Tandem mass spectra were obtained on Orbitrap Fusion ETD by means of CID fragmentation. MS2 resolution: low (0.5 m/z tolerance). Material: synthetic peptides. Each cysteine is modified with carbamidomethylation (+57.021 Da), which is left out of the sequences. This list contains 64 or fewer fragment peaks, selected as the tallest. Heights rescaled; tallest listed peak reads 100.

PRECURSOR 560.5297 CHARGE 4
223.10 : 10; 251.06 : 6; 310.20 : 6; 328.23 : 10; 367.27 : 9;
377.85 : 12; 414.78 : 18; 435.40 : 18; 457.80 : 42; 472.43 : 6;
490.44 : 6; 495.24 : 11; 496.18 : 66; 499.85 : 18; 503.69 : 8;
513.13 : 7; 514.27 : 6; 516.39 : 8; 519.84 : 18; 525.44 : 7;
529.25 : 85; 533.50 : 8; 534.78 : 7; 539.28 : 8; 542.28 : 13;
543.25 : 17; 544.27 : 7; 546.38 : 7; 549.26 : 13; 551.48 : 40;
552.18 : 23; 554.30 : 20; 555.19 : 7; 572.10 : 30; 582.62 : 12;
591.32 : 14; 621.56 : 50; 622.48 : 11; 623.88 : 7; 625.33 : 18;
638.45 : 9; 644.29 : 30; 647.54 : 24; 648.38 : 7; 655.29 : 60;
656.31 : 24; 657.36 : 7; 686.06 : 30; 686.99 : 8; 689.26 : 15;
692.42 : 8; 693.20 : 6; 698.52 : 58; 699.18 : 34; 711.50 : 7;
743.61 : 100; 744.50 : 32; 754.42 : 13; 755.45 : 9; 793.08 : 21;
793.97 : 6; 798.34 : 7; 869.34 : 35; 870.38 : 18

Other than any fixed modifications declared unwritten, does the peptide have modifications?
No, there is none to report.

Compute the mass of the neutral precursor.
Mass (neutral) 2238.090 Da, computed as (m/z − 1.00728) × 4.

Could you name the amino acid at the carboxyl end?
Lysine [K].

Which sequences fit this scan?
{"APQHKGHTTALVEDVCQGYK": "near certain, 99%"}

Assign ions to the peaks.
367.27,y3
495.24,y4
655.29,y5
328.23,y5(2+)
754.42,y6
377.85,y6(2+)
869.34,y7
435.40,y7(2+)
499.85,y8(2+)
549.26,y9(2+)
572.10,b11(2+)
621.56,b12(2+)
414.78,b12(3+)
686.06,b13(2+)
457.80,b13(3+)
743.61,b14(2+)
496.18,b14(3+)
793.08,b15(2+)
529.25,b15(3+)
582.62,b16(3+)
644.29,b18(3+)
698.52,b19(3+)
591.32,a6
656.31,y5+i
870.38,y7+i

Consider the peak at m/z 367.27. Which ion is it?
The peak at m/z 367.27 is assigned to y3, which represents the last 3 residues (GYK), charge 1+.

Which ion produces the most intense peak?
For m/z 743.61, the assignment is b14(2+): the first 14 residues (APQHKGHTTALVED), charge 2+.

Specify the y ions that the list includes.
y3, y4, y5, y6, y7, y8 and y9.